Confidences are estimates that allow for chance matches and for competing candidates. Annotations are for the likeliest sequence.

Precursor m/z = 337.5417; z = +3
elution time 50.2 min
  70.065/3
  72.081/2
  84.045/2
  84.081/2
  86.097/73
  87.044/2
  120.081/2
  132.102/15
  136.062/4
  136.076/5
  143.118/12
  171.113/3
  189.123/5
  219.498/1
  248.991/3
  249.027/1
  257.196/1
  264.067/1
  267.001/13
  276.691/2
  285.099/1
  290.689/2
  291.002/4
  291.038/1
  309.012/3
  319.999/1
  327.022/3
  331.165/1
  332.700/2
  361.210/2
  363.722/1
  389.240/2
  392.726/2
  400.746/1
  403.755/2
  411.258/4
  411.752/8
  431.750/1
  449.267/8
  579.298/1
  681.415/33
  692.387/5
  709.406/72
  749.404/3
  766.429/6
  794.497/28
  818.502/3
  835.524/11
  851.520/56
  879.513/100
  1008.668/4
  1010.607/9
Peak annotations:
  132.102 y(1)
  189.123 y(2)
  400.746 y(7) 2+
  449.267 y(8) 2+
  290.689 b(5) 2+
  709.406 b(6)
  411.752 b(7) 2+
  879.513 b(8)
  171.113 y(2)-H2O
  692.387 b(6)-NH3
  431.750 b(8)-NH3 2+
  681.415 a(6)
  851.520 a(8)
  1010.607 prec
  70.065 immonium P
  84.045 immonium E-H2O
  86.097 immonium L/I
Assignment: IPRRGEIGL 0.99
Mods: none
Formula: C44H79N15O12
Precursor mass error: +0.0 ppm
Backbone bonds with an ion: 6 of 8
Observed mass: 1009.603 Da
Order not shown by the fragments: R3-G5

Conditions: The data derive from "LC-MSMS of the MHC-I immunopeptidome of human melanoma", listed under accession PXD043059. organism=Homo sapiens. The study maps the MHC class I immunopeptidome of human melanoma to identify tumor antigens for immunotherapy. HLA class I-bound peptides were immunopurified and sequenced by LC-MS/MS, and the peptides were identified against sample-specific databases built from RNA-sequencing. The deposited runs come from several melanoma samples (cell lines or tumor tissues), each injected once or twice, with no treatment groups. Digestion enzyme: none used. Acquisition instrument: orbitrap.